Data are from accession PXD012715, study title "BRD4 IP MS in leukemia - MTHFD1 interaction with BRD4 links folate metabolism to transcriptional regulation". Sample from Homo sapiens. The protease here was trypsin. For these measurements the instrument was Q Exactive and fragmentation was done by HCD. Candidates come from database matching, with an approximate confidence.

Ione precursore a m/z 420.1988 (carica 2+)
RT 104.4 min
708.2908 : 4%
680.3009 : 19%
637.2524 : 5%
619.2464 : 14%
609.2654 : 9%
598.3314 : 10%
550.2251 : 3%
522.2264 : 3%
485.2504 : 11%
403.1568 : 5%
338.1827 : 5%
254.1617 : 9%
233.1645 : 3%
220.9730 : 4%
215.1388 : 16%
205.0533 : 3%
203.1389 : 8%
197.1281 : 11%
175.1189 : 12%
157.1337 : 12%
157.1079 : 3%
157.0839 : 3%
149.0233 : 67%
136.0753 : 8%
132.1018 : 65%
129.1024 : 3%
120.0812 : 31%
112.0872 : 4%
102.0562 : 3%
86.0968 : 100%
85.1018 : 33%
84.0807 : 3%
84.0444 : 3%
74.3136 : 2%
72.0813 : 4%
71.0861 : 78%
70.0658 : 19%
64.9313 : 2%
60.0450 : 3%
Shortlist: {"RPC(+45.99)FSAL": "strong, 95%"}
Theoretical neutral mass: 838.3830 Da
Mass error: +0.1 ppm
Intensity explained: 50%
Cleavages seen: 5 of 6
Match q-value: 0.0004
Neutral mass: 838.383 Da
Peak labels:
708.2908 : 4% b6+
680.3009 : 19% a6+
637.2524 : 5% b5+
619.2464 : 14% b5-H2O+
609.2654 : 9% a5+
598.3314 : 10% unassigned
550.2251 : 3% b4+
522.2264 : 3% a4+
485.2504 : 11% unassigned
403.1568 : 5% b3+
338.1827 : 5% unassigned
254.1617 : 9% b2+
233.1645 : 3% unassigned
220.9730 : 4% unassigned
215.1388 : 16% unassigned
205.0533 : 3% unassigned
203.1389 : 8% y2+
197.1281 : 11% unassigned
175.1189 : 12% unassigned
157.1337 : 12% unassigned
157.1079 : 3% unassigned
157.0839 : 3% unassigned
149.0233 : 67% unassigned
136.0753 : 8% unassigned
132.1018 : 65% y1+
129.1024 : 3% unassigned
120.0812 : 31% imm(F)
112.0872 : 4% imm(R-NH3)
102.0562 : 3% unassigned
86.0968 : 100% imm(L/I)
85.1018 : 33% unassigned
84.0807 : 3% unassigned
84.0444 : 3% unassigned
74.3136 : 2% unassigned
72.0813 : 4% unassigned
71.0861 : 78% unassigned
70.0658 : 19% imm(P)
64.9313 : 2% unassigned
60.0450 : 3% imm(S)